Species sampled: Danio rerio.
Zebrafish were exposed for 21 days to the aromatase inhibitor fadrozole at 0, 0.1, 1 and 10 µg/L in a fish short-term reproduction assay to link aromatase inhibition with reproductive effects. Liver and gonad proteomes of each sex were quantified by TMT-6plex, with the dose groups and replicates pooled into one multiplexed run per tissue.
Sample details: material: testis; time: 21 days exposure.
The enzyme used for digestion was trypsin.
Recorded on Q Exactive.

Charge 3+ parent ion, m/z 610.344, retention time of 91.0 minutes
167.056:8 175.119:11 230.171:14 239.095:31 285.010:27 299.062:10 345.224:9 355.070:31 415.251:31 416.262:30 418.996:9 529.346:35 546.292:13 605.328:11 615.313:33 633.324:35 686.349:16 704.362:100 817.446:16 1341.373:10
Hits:
* [TMT6plex]-NAMSALAANNLLAGLR - 0.99
Molecular formula: C75[13C]4H138N23[15N]O23S
Share of listed intensity explained: 74%
Cleavages seen: 9 of 15
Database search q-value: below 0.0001
From protein: Glyoxylate reductase/hydroxypyruvate reductase (grhprb, F1QYH7)
Residues: 336-351
Protein's organism: Danio rerio
Measured neutral mass: 1828.010 Da
Residues the ladder does not order: N1-A2, A7-L11, G14-L15
Peak identities:
167.056 8 none
175.119 11 y1
230.171 14 tag ion
239.095 31 none
285.010 27 none
299.062 10 none
345.224 9 y3
355.070 31 none
415.251 31 b2
416.262 30 y4
418.996 9 none
529.346 35 y5
546.292 13 b3
605.328 11 a4
615.313 33 b4-H2O
633.324 35 b4
686.349 16 b5-H2O
704.362 100 b5
817.446 16 b6
1341.373 10 none